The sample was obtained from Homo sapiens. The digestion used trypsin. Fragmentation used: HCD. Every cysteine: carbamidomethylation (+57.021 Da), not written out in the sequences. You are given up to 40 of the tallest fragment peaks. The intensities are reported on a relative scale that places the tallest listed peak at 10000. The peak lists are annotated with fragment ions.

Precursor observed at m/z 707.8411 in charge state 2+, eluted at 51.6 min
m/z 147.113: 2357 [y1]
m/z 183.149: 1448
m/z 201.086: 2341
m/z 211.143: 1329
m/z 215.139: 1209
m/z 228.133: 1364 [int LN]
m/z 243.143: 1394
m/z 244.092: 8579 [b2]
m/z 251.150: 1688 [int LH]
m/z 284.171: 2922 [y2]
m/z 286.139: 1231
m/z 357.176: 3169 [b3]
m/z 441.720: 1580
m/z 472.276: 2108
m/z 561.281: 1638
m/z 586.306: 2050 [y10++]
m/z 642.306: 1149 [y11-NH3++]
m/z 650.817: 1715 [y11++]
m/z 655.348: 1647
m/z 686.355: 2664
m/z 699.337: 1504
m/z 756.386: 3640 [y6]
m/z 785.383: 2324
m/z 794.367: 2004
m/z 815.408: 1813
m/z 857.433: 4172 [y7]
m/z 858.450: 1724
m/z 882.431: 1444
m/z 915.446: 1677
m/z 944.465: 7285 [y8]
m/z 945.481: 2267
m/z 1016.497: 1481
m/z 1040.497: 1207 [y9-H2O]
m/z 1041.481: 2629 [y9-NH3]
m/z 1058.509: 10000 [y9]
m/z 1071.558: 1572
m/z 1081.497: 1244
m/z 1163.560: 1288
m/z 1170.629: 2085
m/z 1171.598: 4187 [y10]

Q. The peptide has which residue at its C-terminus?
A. Lysine, i.e. K.

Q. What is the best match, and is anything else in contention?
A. [Carbamyl]-AELNSTTEELHK
Est. probability: 99%